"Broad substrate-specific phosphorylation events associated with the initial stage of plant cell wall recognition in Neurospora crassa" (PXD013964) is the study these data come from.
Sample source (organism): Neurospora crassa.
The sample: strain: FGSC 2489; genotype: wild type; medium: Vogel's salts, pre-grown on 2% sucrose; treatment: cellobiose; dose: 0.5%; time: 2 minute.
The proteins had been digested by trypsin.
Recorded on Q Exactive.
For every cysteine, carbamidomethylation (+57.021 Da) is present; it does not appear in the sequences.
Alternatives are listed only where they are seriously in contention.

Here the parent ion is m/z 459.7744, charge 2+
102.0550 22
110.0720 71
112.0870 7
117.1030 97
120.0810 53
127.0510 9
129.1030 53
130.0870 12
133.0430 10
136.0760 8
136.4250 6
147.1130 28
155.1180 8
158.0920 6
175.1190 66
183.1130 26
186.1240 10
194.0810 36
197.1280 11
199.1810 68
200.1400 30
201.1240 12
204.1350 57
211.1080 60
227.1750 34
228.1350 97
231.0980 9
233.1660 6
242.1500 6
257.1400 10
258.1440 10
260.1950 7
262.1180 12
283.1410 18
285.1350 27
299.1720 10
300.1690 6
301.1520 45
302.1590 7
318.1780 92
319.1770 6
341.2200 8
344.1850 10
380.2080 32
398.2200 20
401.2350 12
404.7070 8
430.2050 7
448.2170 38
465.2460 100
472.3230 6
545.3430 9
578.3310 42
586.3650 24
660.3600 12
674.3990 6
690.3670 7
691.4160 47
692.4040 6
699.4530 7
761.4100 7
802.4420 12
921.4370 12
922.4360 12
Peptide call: VQLIFNGK
How sure: 99%
Runners-up: none
Mass error: +0.9 ppm | Explained intensity: 57% | Taxon: Neurospora crassa | Measured neutral mass: 917.534 Da | Order not shown by the fragments: V1-Q2
Interpreted peaks: 465.2460 y4, 228.1350 b2, 318.1780 y3, 199.1810 internal LI-CO, 211.1080 b2-NH3, 204.1350 y2, 120.0810 F immonium, 129.1030 y1-H2O, 691.4160 y6, 301.1520 y3-NH3, 578.3310 y5, 448.2170 y4-NH3, 227.1750 internal LI, 200.1400 a2, 147.1130 y1, 130.0870 y1-NH3, 802.4420 y7-NH3, 262.1180 internal FN, 186.1240 y2-H2O, 341.2200 b3, 300.1690 y3-H2O, 242.1500 internal QL